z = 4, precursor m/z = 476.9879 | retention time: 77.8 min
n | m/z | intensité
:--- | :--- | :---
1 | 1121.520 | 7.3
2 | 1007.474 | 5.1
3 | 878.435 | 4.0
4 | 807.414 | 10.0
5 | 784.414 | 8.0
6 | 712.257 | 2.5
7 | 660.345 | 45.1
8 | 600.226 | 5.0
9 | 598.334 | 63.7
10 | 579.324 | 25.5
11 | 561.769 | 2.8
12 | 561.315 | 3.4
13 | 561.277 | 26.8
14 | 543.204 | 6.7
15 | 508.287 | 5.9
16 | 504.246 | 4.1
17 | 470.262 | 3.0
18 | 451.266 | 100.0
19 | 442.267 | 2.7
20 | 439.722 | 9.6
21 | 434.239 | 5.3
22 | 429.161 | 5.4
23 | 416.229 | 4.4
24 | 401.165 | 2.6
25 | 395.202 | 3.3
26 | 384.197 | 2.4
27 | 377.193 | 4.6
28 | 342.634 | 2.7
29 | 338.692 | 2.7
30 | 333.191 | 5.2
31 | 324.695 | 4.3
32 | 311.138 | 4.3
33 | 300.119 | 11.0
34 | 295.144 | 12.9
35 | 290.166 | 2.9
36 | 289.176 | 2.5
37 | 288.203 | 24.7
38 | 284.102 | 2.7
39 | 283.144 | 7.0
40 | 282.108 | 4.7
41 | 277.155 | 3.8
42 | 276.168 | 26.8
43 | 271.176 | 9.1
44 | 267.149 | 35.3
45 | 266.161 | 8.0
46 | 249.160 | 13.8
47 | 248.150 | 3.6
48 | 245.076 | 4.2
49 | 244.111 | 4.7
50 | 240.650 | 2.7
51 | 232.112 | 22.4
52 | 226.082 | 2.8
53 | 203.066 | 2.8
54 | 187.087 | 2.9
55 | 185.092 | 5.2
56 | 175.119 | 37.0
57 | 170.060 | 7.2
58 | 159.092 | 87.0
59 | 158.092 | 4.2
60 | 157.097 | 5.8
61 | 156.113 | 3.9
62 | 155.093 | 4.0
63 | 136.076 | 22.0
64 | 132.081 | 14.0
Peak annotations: y3 = 451.27; imm(W) = 159.09; y4 = 598.33; y1 = 175.12; b5 = 579.32; y2 = 288.20; imm(Y) = 136.08; int. YI-CO = 249.16; int. PSD = 300.12; b8 2+ = 439.72; y2-NH3 = 271.18; y5 = 784.41; b2 = 266.16; b10 = 1121.52; int. FY-CO = 283.14; int. PSDEN = 543.20; b4 = 508.29; int. PS-CO = 157.10; int. PSDE = 429.16; y3-NH3 = 434.24; int. PS = 185.09; b9 = 1007.47; int. PSD-H2O = 282.11; b3-H2O = 377.19; int. FY = 311.14; int. DE = 245.08; y1-NH3 = 158.09; b9 2+ = 504.25; b8 = 878.44; int. YI = 277.16; b2-H2O = 248.15; b5-H2O = 561.32; b3 = 395.20; b5 2+ = 290.17; int. SD = 203.07; b6 2+ = 338.69; int. KELA = 442.27; y5-NH3 2+ = 384.20
Likeliest peptide: HKELAPSDENWFYIR
P(correct): 0.99
Modifications: none | Error: +0.4 ppm | Explained intensity: 67% | Bond coverage: 12 of 14 | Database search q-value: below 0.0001 | Measured neutral mass: 1903.922 Da

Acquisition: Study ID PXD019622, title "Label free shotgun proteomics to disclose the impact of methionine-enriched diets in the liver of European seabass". The biological source of the sample is Dicentrarchus labrax. Sample conditions: material: liver; time: 85 days of feeding. Digestion: trypsin. Analysis was carried out on Q Exactive.